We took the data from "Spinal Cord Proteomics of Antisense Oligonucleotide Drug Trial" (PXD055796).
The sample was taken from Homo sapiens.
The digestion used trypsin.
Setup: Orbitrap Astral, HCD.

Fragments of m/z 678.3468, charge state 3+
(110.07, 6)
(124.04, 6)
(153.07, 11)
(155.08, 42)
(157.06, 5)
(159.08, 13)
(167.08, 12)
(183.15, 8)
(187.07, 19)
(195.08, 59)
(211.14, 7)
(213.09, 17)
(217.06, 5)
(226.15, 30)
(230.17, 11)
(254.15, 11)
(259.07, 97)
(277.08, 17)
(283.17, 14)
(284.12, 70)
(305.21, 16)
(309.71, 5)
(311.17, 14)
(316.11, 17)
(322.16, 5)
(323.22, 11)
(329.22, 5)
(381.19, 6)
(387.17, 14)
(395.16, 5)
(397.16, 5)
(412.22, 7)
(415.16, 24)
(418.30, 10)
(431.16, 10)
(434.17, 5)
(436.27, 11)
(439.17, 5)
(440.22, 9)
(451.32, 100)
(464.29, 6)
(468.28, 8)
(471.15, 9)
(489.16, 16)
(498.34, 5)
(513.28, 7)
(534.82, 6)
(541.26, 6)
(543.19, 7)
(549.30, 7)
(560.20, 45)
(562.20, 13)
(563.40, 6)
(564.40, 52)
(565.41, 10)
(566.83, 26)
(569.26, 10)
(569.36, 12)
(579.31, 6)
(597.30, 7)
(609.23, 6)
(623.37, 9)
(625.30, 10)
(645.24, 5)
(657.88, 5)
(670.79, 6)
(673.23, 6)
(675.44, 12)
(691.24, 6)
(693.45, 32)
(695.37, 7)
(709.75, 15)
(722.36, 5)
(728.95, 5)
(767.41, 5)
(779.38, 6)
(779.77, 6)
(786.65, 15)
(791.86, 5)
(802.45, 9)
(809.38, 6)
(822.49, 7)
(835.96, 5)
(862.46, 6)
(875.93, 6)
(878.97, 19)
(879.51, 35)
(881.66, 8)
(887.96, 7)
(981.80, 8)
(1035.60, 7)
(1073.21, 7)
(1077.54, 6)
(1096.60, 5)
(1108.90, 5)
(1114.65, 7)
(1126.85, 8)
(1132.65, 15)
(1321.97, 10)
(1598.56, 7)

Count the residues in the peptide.
The peptide has 16 residues.

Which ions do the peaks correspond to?
m/z 213.09: b2-64
m/z 254.15: internal PGV
m/z 259.07: b2-18
m/z 277.08: b2
m/z 284.12: internal PDA
m/z 305.21: tag ion
m/z 311.17: internal PGVG
m/z 316.11: internal GEE
m/z 415.16: internal PDAM
m/z 431.16: internal M[Oxidation]PDA
m/z 451.32: y1
m/z 464.29: internal PLPGV
m/z 471.15: b4-18
m/z 489.16: b4
m/z 560.20: b5
m/z 564.40: y2
m/z 566.83: y8^2
m/z 569.26: internal PGVGEE
m/z 623.37: y9^2
m/z 625.30: internal PDAMPL
m/z 673.23: b6-18
m/z 675.44: y3-18
m/z 691.24: b6
m/z 693.45: y3
m/z 822.49: y4
m/z 878.97: y14^2
m/z 879.51: y5
m/z 1035.60: y7
m/z 1114.65: y8-18
m/z 1132.65: y8

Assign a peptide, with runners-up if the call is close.
#1 [Acetyl]-SM[Oxidation]PDAMPLPGVGEELK[TMTpro] [high]

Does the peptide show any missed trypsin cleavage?
No missed sites.